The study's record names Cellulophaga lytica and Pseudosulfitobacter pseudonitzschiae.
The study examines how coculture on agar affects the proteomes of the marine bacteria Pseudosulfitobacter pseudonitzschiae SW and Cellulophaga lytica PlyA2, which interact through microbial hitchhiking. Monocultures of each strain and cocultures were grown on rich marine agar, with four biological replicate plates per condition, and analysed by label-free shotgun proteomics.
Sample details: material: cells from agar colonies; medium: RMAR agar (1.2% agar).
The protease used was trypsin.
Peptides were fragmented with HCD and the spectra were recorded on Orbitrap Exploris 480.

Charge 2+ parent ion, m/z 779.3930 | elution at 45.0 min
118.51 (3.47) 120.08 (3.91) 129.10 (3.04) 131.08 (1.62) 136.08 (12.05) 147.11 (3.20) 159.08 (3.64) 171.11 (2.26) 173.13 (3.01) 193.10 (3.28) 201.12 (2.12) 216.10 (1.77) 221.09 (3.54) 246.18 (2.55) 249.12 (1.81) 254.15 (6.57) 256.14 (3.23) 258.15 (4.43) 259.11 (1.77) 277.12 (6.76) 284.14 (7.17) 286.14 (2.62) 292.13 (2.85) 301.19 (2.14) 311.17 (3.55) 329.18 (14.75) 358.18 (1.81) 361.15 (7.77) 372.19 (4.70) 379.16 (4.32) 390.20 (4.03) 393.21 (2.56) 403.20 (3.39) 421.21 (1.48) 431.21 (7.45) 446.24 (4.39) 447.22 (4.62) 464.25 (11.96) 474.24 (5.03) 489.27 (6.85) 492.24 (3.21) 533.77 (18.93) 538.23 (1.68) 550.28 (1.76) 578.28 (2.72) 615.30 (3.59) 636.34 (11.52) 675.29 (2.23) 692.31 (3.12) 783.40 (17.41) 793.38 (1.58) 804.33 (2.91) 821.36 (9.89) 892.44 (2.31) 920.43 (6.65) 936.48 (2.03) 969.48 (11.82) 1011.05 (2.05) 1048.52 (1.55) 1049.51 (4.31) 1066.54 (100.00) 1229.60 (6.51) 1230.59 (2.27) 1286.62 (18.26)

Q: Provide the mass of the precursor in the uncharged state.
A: Computed: 1556.771 Da. Method: (m/z − 1.00728) × 2.

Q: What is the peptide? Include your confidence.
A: ASIGYPWFFNEVK, probability 99%

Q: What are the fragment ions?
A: imm(F) = 120.08, y1-H2O+ = 129.10, a2+ = 131.08, imm(Y) = 136.08, y1+ = 147.11, b2+ = 159.08, int(IG) = 171.11, int(SI-CO) = 173.13, int(GY-CO) = 193.10, int(SI) = 201.12, int(GY) = 221.09, y2+ = 246.18, b3-H2O+ = 254.15, int(PW-CO) = 256.14, int(SIG) = 258.15, int(PW) = 284.14, a4+ = 301.19, b4-H2O+ = 311.17, b4+ = 329.18, int(SIGY) = 421.21, int(PWF) = 431.21, a5+ = 464.25, b5-H2O+ = 474.24, y4+ = 489.27, b5+ = 492.24, y8++ = 533.77, int(FFNE) = 538.23, int(PWFF) = 578.28, y9++ = 615.30, y5+ = 636.34, y6+ = 783.40, int(PWFFNE) = 821.36, y7+ = 969.48, y8-H2O+ = 1048.52, y8-NH3+ = 1049.51, y8+ = 1066.54, y9+ = 1229.60, y10+ = 1286.62

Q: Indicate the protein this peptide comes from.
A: tRNA-dihydrouridine synthase (Celly_1293, F0RGU2, Cellulophaga lytica), residues 230 to 242.

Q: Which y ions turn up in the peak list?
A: y1, y2, y4, y5, y6, y7, y8, y9 and y10.